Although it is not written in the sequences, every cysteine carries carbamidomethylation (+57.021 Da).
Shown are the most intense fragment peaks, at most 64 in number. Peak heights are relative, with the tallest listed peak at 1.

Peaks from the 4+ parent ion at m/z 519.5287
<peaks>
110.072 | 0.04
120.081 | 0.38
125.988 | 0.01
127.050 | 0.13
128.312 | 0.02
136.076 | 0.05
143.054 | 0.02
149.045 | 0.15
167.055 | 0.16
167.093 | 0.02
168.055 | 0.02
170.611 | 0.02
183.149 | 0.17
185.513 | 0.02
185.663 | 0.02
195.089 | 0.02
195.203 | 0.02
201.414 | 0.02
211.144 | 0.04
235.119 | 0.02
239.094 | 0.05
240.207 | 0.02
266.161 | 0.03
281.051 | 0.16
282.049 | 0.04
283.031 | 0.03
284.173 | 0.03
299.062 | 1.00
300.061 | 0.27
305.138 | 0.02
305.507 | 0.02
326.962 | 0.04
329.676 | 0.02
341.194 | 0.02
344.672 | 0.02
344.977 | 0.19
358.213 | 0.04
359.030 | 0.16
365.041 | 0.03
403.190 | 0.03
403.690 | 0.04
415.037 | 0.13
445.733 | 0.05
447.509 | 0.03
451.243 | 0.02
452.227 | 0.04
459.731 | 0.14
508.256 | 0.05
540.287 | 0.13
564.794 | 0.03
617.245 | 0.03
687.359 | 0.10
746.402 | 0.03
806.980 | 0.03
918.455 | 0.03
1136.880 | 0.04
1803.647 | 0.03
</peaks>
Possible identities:
1. GDGGGRPHALPIFLFAQGHK (good, 90%)
Mass error: -0.2 ppm
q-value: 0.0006
Neutral mass: 2074.086 Da
Fragment assignments:
ion	m/z
imm. F	120.081
b10(2+)	459.731
y5	540.287
y6	687.359
b11(2+)	508.256
imm. H	110.072
int PIF	358.213
y4-17	452.227
b10	918.455
y2-18	266.161
b9(2+)	403.190
b12(2+)	564.794
y2	284.173
y3	341.194
y4-18	451.243

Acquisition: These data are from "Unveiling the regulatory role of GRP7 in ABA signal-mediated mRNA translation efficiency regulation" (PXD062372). In terms of species, the sample is from Arabidopsis thaliana. Experimental condition: material: seedlings, 3 days old; strain: Col-0; genotype: wild type (no FLAG tag); extract: anti-FLAG immunoprecipitate; method: in-gel digest, nanoLC-MS/MS Q Exactive. Cleavage enzyme: trypsin. Precursor fragmentation: HCD.